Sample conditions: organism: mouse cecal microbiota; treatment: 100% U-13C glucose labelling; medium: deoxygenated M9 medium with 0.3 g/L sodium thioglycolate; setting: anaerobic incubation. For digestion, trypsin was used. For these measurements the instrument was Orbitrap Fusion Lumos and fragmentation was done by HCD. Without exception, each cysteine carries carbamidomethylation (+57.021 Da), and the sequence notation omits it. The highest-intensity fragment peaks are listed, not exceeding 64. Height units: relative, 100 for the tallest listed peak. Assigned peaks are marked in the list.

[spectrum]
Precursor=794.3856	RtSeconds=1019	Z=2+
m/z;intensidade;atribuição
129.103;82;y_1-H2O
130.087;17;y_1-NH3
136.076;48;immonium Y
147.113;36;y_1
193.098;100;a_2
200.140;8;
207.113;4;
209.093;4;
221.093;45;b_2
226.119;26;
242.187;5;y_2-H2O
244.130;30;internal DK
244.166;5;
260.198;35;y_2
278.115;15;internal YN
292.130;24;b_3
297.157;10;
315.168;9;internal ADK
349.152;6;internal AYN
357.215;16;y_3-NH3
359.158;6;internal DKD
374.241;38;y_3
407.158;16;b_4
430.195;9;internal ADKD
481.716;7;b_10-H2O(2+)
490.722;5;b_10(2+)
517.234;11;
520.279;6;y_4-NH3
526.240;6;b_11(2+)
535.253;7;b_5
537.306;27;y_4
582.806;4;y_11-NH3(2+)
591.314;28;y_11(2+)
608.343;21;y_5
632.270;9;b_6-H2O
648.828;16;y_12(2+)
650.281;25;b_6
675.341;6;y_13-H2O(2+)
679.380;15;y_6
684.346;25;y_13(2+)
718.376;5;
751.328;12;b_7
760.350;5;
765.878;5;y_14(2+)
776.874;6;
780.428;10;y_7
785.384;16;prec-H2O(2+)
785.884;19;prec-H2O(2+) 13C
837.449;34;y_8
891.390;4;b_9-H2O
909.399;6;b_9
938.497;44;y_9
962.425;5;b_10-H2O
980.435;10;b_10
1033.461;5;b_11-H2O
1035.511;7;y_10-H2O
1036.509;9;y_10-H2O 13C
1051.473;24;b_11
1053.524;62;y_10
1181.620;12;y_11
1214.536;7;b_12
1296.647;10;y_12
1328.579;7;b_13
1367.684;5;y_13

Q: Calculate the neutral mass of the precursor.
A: A neutral mass of 1586.757 Da follows from (m/z − 1.00728) × 2.

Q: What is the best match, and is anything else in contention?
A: GYADKDTGTAAYNLK
Assignment confidence: 99%

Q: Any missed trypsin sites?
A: 1 found, after K5.

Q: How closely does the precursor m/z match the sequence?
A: The computed m/z is 794.3861; the error is therefore -0.6 ppm.